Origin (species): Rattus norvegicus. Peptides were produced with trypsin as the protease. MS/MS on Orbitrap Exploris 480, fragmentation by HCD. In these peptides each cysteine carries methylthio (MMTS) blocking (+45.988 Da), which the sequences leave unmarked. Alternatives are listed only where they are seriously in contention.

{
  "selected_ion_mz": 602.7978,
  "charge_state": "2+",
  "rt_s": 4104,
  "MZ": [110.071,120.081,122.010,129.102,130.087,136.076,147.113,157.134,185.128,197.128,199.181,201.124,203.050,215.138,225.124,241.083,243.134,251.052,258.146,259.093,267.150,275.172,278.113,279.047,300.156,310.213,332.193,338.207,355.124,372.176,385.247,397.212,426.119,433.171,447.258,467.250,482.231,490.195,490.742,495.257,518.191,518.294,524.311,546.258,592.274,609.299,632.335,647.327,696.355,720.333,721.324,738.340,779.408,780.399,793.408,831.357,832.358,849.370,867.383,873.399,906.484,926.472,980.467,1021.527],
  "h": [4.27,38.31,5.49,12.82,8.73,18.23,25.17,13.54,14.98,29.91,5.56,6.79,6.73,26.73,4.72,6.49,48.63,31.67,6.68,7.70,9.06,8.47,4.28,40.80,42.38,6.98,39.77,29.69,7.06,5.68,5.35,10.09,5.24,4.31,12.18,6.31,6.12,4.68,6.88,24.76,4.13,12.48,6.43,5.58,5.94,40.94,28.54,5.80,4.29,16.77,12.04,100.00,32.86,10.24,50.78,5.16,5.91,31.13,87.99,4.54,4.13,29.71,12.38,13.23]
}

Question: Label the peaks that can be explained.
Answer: 147.11 y1 +K | 275.17 y2 +Q | 332.19 y3 +G | 495.26 y4 +Y | 609.30 y5 +N | 738.34 y6 +E | 867.38 y7 +E | 980.47 y8 +L | 490.74 y8(2+) | 225.12 b2 +[Gln->pyro-Glu]-QI | 338.21 b3 +L | 467.25 b4 +E | 873.40 b7 +ENY | 129.10 y1-18 | 130.09 y1-17 | 258.15 y2-17 | 592.27 y5-17 | 720.33 y6-18 | 849.37 y7-18 | 197.13 a2 | 310.21 a3 | 215.14 int. LE-28 | 241.08 int. EE-18 | 243.13 int. LE | 259.09 int. EE | 278.11 int. NY | 372.18 int. LEE | 136.08 Imm-Y

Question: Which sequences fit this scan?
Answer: [Gln->pyro-Glu]-QILEENYGQK (confidence 99%)

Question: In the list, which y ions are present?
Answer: y1, y2, y3, y4, y5, y6, y7 and y8.

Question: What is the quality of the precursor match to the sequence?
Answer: Calculated m/z: 602.7959; error: +3.2 ppm.

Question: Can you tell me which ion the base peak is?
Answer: The peak at m/z 738.340 comes from y6, that is, the last 6 residues (ENYGQK), charge 1+.

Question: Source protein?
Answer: Farnesyl pyrophosphate synthase (Fdps, P05369), residues 284 to 293 (not unique: other genes encoding it, 1).